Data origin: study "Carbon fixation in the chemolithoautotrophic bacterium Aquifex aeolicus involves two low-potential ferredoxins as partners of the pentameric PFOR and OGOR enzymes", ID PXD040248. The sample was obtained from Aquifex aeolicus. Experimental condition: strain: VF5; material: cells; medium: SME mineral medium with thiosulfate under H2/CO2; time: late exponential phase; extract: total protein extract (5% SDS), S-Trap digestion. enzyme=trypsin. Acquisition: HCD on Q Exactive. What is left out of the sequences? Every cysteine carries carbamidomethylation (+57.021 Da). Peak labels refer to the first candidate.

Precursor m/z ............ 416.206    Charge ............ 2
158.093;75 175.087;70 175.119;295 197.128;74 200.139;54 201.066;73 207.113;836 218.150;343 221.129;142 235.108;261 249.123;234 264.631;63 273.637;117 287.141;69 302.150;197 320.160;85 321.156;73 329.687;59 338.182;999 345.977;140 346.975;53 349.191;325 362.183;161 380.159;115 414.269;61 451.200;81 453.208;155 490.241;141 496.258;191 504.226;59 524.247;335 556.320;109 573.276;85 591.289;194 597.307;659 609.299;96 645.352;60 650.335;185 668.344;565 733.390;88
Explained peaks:
mz,ion
200.14,y2-H2O
207.11,a2
218.15,y2
221.13,internal-TF-CO
235.11,b2
249.12,internal-TF
302.15,internal-ATF-H2O
320.16,internal-ATF
349.19,y3
451.20,internal-ATFM
496.26,y4
597.31,y5
650.34,y6-H2O
668.34,y6
Match: YATFMAK, probability 99%
Modified residues: none
Formula: C39H58N8O10S
Monoisotopic mass: 830.3997 Da
Matched intensity: 52%
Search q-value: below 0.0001
From protein: Glutamine synthetase (glnA, O66514)
Species: Aquifex aeolicus
Neutral mass: 830.397 Da